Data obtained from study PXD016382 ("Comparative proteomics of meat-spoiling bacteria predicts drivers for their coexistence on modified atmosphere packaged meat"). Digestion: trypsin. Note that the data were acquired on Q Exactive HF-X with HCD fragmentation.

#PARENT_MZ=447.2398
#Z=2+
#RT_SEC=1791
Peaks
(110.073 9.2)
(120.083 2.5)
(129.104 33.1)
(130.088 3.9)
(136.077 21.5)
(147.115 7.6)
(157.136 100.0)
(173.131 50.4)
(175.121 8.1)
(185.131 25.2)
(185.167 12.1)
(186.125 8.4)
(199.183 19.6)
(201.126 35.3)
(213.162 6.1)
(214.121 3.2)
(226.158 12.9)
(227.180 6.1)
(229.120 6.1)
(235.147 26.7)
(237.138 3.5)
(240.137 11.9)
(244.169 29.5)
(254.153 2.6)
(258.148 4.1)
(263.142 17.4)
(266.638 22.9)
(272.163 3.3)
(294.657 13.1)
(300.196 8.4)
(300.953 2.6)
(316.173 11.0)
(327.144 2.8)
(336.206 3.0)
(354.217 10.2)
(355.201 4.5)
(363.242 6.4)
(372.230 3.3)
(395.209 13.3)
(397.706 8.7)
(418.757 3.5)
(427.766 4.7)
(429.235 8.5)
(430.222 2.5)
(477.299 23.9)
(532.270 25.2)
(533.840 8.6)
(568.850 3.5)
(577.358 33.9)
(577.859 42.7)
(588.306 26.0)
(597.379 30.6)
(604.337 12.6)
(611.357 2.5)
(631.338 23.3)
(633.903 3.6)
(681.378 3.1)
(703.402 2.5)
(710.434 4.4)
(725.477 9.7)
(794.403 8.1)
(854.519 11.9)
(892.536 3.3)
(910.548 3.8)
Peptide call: VYVHGYR
Confidence: 0.98
Modifications: none
Monoisotopic mass: 892.4555 Da
Precursor error: +10.6 ppm
Backbone bonds with an ion: 5 of 6
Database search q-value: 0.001
Observed mass: 892.465 Da
Order not shown by the fragments: G5-Y6
Explained peaks: imm H 110.073, imm Y 136.077, y1 175.121, a2 235.147, b2 263.142, y4(2+) 266.638, y5(2+) 316.173, y3 395.209, y6(2+) 397.706, y4 532.270, y5 631.338, y6 794.403